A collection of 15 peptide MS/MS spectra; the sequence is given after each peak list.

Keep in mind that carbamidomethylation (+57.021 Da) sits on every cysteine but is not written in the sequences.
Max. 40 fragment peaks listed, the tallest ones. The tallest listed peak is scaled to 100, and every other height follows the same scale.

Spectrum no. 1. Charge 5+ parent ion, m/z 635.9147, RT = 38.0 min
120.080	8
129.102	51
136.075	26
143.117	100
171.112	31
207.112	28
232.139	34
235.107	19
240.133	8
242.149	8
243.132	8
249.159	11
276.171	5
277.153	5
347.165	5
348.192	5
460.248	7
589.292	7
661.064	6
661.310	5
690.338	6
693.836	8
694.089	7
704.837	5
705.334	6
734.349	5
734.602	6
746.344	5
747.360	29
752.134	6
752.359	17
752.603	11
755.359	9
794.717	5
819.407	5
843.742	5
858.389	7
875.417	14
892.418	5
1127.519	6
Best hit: GIAYIEFKTEADAEKTFEEKQGTEIDGR (prob. 99%)
Share of listed intensity explained: 75%
Backbone bonds with an ion: 15 of 27
Measured neutral mass: 3174.537 Da
Ions assigned:
  120.080 immonium F
  136.075 immonium Y
  143.117 a2
  171.112 b2
  207.112 internal AY-CO
  232.139 y2
  235.107 internal AY
  242.149 b3
  243.132 internal IE
  249.159 internal YI-CO
  276.171 internal FK
  277.153 internal YI
  347.165 y3
  348.192 internal IAY
  460.248 y4
  589.292 y5
  661.310 b12-NH3++
  690.338 y6
  704.837 y12++
  705.334 y12++ M+1
  747.360 y7
  755.359 y13++
  794.717 y21+++
  819.407 y14++
  843.742 y22+++
  858.389 y8-NH3
  875.417 y8
  1127.519 y20++

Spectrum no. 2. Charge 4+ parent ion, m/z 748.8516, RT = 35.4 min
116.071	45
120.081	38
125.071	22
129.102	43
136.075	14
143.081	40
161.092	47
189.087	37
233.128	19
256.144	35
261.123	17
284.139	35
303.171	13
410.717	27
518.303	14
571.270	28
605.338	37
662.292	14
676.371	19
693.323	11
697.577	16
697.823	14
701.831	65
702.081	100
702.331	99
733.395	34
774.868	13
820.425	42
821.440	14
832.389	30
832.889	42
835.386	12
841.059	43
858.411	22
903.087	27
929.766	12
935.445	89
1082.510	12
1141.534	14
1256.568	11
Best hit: STPWGGSRDQEKPYFSSFDSGASTNRK (prob. 99%)
Share of listed intensity explained: 78%
Backbone bonds with an ion: 12 of 26
Measured neutral mass: 2991.377 Da
Ions assigned:
  120.081 immonium F
  129.102 y1-H2O
  136.075 immonium Y
  161.092 a2
  189.087 b2
  233.128 internal PY-CO
  256.144 internal PW-CO
  261.123 internal PY
  284.139 internal PW
  303.171 y5++
  410.717 y8++
  518.303 y4
  605.338 y5
  676.371 y6
  693.323 y13-H2O++
  701.831 y25++++
  702.081 y25++++ M+1
  702.331 y13++
  733.395 y7
  820.425 y8
  832.389 y15++
  832.889 y15++ M+1
  841.059 y23+++
  903.087 y24+++
  935.445 y9
  1082.510 y10

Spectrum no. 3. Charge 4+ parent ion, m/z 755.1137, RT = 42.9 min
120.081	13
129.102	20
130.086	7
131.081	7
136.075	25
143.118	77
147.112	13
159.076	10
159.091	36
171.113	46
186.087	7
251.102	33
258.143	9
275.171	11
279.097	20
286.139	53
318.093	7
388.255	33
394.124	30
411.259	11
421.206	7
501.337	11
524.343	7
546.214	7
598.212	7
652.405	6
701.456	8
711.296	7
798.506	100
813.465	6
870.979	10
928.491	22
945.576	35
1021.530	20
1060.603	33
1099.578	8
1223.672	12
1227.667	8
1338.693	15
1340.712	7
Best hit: GTGQSDDSDIWDDTALIKAYDKAVASFK (prob. 90%)
Share of listed intensity explained: 28%
Backbone bonds with an ion: 9 of 27
Measured neutral mass: 3016.426 Da
Ions assigned:
  120.081 immonium F
  129.102 y1-H2O
  130.086 y1-NH3
  131.081 a2
  136.075 immonium Y
  147.112 y1
  159.076 b2
  159.091 immonium W
  258.143 internal VAS
  318.093 internal SDD
  546.214 b6
  813.465 y15++
  870.979 y16++
  928.491 y17++
  1021.530 y18++
  1099.578 y10
  1227.667 y11

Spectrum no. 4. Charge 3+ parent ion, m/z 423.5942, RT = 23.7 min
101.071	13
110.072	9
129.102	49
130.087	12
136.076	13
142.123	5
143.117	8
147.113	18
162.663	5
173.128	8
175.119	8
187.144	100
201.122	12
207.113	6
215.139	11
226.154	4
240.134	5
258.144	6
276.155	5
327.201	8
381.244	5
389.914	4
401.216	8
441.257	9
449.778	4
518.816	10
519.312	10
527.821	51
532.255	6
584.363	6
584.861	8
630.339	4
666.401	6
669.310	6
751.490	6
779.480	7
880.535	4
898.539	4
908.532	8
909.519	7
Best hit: TLGVQRPKLEK (prob. 99%)
Share of listed intensity explained: 69%
Backbone bonds with an ion: 6 of 10
Measured neutral mass: 1267.761 Da
Ions assigned:
  101.071 immonium Q
  129.102 y1-H2O
  130.087 y1-NH3
  147.113 y1
  187.144 a2
  215.139 b2
  226.154 internal PK
  258.144 y2-H2O
  276.155 y2
  389.914 y10+++
  441.257 internal GVQR
  449.778 y7++
  518.816 y9-H2O++
  519.312 y9-NH3++
  527.821 y9++
  584.363 y10++
  584.861 y10++ M+1
  880.535 b8
  898.539 y7

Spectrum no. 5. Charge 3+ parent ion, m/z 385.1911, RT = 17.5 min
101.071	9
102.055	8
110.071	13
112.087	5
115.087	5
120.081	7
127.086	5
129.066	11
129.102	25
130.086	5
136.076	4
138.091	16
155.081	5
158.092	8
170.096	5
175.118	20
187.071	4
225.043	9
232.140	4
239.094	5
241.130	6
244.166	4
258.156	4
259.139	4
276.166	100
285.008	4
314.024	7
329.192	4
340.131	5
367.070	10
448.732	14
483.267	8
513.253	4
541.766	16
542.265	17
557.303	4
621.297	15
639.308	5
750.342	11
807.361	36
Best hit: AGETRFTDTR (prob. 99%)
Share of listed intensity explained: 56%
Backbone bonds with an ion: 6 of 9
Measured neutral mass: 1152.551 Da
Ions assigned:
  101.071 a2
  102.055 immonium E
  112.087 immonium R-NH3
  120.081 immonium F
  129.066 b2
  158.092 y1-NH3
  175.118 y1
  187.071 internal GE
  258.156 y2-H2O
  259.139 y2-NH3
  276.166 y2
  448.732 y7++
  513.253 y8++
  541.766 y9++
  542.265 y9++ M+1
  621.297 y5-H2O
  639.308 y5

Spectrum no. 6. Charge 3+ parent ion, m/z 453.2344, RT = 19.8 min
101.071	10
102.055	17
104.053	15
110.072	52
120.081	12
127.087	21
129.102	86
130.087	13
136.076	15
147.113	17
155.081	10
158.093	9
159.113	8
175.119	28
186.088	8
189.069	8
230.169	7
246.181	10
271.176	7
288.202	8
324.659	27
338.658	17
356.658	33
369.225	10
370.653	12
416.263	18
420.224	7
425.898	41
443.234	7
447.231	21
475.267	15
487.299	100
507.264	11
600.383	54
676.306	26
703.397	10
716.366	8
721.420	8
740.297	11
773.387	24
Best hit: ESKM(ox)EHLAQLR (prob. 99%)
Share of listed intensity explained: 48%
Backbone bonds with an ion: 7 of 10
Measured neutral mass: 1356.681 Da
Ions assigned:
  101.071 immonium Q
  102.055 a1
  104.053 immonium M
  110.072 immonium H
  158.093 y1-NH3
  175.119 y1
  271.176 y2-NH3
  288.202 y2
  369.225 y6++
  370.653 b6-H2O++
  416.263 y3
  447.231 p-H2O+++
  475.267 y8-CH4SO++
  487.299 y4
  507.264 y8++
  600.383 y5
  740.297 b6-H2O

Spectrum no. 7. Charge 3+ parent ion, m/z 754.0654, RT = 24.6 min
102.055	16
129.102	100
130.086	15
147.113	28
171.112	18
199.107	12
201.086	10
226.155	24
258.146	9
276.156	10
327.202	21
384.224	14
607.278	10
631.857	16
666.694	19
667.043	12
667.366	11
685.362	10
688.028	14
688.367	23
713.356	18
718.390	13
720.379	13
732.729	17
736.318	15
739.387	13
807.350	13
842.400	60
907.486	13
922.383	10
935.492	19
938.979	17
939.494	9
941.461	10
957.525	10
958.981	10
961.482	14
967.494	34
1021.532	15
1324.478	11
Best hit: TPKGPSSVEDIKAKM(ox)QASIEK (prob. 90%)
Share of listed intensity explained: 58%
Backbone bonds with an ion: 8 of 20
Measured neutral mass: 2259.174 Da
Ions assigned:
  102.055 immonium E
  129.102 y1-H2O
  130.086 y1-NH3
  147.113 y1
  171.112 a2
  199.107 b2
  258.146 y2-H2O
  276.156 y2
  327.202 b3
  384.224 b4
  631.857 y11++
  688.028 y19+++
  688.367 y19+++ M+1
  720.379 y20+++
  732.729 p-CH4SO+++
  935.492 y18-CH4SO++
  938.979 y17++
  958.981 y18-NH3++
  967.494 y18++
  1021.532 y9

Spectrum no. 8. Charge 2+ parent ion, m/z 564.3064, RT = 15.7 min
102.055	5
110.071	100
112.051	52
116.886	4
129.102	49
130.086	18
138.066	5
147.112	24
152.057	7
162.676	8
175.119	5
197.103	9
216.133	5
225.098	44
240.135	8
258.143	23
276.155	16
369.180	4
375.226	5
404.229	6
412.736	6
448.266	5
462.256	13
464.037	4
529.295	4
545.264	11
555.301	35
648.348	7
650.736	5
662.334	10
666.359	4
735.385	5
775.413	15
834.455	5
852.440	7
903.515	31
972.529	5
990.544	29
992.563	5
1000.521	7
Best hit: HSKLAESVEK (prob. 99%)
Share of listed intensity explained: 74%
Backbone bonds with an ion: 8 of 9
Measured neutral mass: 1126.598 Da
Ions assigned:
  102.055 immonium E
  110.071 immonium H
  129.102 y1-H2O
  130.086 y1-NH3
  147.112 y1
  197.103 a2
  216.133 internal SK
  225.098 b2
  258.143 y2-H2O
  276.155 y2
  375.226 y3
  448.266 b4-H2O
  462.256 y4
  555.301 p-H2O++
  648.348 b6-H2O
  662.334 y6
  666.359 b6
  775.413 y7
  903.515 y8
  972.529 y9-H2O
  990.544 y9

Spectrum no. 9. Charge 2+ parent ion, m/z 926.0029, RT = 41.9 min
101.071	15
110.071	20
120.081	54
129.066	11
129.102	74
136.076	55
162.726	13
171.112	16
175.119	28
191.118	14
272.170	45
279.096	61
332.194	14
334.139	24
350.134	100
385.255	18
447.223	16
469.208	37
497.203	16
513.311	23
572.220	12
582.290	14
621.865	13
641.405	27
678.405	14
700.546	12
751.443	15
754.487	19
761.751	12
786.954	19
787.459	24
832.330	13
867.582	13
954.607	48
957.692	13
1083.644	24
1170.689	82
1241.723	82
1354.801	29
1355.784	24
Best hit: YDAFLASESLIKQIPR (prob. 99%)
Share of listed intensity explained: 76%
Backbone bonds with an ion: 14 of 15
Measured neutral mass: 1849.991 Da
Ions assigned:
  101.071 immonium Q
  120.081 immonium F
  136.076 immonium Y
  175.119 y1
  272.170 y2
  279.096 b2
  332.194 internal AFL
  334.139 internal DAF
  350.134 b3
  385.255 y3
  447.223 internal DAFL
  469.208 a4
  497.203 b4
  513.311 y4
  641.405 y5
  751.443 y13++
  754.487 y6
  786.954 y14++
  787.459 y14++ M+1
  867.582 y7
  954.607 y8
  1083.644 y9
  1170.689 y10
  1241.723 y11
  1354.801 y12

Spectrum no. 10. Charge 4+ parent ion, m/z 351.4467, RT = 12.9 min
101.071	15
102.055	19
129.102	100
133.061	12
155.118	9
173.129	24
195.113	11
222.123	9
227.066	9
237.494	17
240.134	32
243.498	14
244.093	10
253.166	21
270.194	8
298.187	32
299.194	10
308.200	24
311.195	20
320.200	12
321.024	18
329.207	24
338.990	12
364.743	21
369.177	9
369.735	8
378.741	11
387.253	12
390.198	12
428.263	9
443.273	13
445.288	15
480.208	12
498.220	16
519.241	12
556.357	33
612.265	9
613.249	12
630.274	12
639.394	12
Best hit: LRGTKTVQEKEN (prob. 99%)
Share of listed intensity explained: 35%
Backbone bonds with an ion: 8 of 11
Measured neutral mass: 1401.758 Da
Ions assigned:
  101.071 immonium Q
  102.055 immonium E
  133.061 y1
  244.093 y2-H2O
  253.166 b2-NH3
  270.194 b2
  320.200 b6-H2O++
  329.207 b6++
  369.735 b7-H2O++
  378.741 b7++
  390.198 y3
  428.263 b4
  443.273 internal RGTK
  519.241 y4
  556.357 b5
  630.274 y5-NH3
  639.394 b6-H2O

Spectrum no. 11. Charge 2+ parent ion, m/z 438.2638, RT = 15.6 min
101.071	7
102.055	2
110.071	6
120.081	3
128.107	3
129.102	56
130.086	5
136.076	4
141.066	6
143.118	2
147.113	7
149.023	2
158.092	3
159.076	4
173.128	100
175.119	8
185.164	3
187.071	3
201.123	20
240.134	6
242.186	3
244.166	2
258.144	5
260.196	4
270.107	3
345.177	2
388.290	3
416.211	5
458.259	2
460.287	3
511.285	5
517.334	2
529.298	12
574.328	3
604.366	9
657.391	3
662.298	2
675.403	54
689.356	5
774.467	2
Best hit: TVASEKLK (prob. 99%)
Share of listed intensity explained: 80%
Backbone bonds with an ion: 7 of 7
Measured neutral mass: 874.513 Da
Ions assigned:
  102.055 immonium E
  129.102 y1-H2O
  130.086 y1-NH3
  141.066 internal AS-H2O
  147.113 y1
  159.076 internal AS
  173.128 a2
  201.123 b2
  240.134 internal EK-H2O
  242.186 y2-H2O
  244.166 a3
  258.144 internal EK
  260.196 y2
  345.177 internal SEK
  388.290 y3
  416.211 internal ASEK
  458.259 internal SEKL
  517.334 y4
  604.366 y5
  657.391 y6-H2O
  675.403 y6
  774.467 y7

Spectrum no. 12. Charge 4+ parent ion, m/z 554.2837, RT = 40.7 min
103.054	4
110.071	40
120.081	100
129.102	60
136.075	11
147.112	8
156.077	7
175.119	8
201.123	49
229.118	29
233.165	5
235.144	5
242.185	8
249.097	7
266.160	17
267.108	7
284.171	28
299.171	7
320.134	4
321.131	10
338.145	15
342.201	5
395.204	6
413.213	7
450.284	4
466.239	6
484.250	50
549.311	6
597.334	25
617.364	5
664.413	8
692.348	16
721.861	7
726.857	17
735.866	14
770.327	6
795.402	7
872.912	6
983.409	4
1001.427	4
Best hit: DIIKFLQEHGSDSFLAEHK (prob. 99%)
Share of listed intensity explained: 85%
Backbone bonds with an ion: 11 of 18
Measured neutral mass: 2213.106 Da
Ions assigned:
  110.071 immonium H
  120.081 immonium F
  129.102 y1-H2O
  147.112 y1
  201.123 a2
  229.118 b2
  242.185 internal IK
  249.097 internal EH-H2O
  266.160 y2-H2O
  267.108 internal EH
  284.171 y2
  299.171 y5++
  320.134 internal AEH-H2O
  338.145 internal AEH
  342.201 b3
  395.204 y3-H2O
  413.213 y3
  466.239 y4-H2O
  484.250 y4
  597.334 y5
  617.364 b5
  692.348 b12++
  726.857 b13-H2O++
  735.866 b13++
  872.912 y15++

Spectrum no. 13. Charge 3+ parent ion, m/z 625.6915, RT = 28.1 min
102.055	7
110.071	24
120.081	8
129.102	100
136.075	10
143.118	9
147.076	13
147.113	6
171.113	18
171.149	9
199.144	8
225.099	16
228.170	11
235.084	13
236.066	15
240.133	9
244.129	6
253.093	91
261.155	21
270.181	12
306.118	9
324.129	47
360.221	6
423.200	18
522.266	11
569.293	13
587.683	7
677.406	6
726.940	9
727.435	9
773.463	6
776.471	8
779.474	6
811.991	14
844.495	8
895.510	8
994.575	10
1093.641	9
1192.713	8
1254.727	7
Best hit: DHAVVVGVYRPPPKVKN (prob. 99%)
Share of listed intensity explained: 64%
Backbone bonds with an ion: 8 of 16
Measured neutral mass: 1874.053 Da
Ions assigned:
  110.071 immonium H
  136.075 immonium Y
  143.118 internal AV-CO
  171.113 internal AV
  171.149 internal VV-CO
  199.144 internal VV
  225.099 a2
  228.170 internal KV
  235.084 b2-H2O
  244.129 y2-NH3
  253.093 b2
  261.155 y2
  270.181 internal AVV
  306.118 b3-H2O
  324.129 b3
  360.221 y3
  423.200 b4
  522.266 b5
  677.406 y12++
  726.940 y13++
  727.435 y13++ M+1
  776.471 y14++
  779.474 y7
  811.991 y15++
  1254.727 y11

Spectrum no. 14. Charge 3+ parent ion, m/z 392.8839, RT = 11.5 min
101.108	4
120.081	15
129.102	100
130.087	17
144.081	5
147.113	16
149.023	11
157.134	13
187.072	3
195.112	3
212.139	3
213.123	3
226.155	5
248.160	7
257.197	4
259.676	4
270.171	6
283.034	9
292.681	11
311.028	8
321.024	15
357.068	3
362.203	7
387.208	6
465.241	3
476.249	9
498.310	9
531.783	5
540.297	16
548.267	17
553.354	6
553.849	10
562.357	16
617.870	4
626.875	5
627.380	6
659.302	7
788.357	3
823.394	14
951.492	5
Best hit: PKKFQGENTK (prob. 99%)
Share of listed intensity explained: 61%
Backbone bonds with an ion: 7 of 9
Measured neutral mass: 1175.630 Da
Ions assigned:
  101.108 immonium K
  120.081 immonium F
  129.102 y1-H2O
  130.087 y1-NH3
  147.113 y1
  226.155 b2
  248.160 y2
  362.203 y3
  387.208 p-NH3+++
  465.241 b8++
  476.249 y8++
  531.783 y9-NH3++
  540.297 y9++
  548.267 y5
  659.302 y6-NH3
  823.394 y7
  951.492 y8

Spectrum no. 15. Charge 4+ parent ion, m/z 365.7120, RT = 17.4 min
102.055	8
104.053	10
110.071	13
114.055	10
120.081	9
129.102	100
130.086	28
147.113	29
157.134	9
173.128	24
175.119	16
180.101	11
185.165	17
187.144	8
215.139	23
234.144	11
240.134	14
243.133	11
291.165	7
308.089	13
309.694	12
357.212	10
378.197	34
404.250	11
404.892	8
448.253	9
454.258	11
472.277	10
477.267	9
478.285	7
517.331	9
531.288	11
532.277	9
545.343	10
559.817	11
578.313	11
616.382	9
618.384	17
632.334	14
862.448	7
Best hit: VLEKKFHTVSGSK (prob. 99%)
Share of listed intensity explained: 51%
Backbone bonds with an ion: 9 of 12
Measured neutral mass: 1458.819 Da
Ions assigned:
  102.055 immonium E
  110.071 immonium H
  120.081 immonium F
  129.102 y1-H2O
  130.086 y1-NH3
  147.113 y1
  185.165 a2
  234.144 y2
  291.165 y3
  378.197 y4
  454.258 y12+++
  477.267 y5
  559.817 y10++
  578.313 y6
  862.448 y8

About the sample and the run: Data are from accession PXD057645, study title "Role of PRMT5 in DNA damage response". Taxonomy: Homo sapiens. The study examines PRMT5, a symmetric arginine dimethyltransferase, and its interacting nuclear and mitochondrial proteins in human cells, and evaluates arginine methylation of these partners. Protease used: trypsin. Acquisition: HCD on Orbitrap Exploris 240.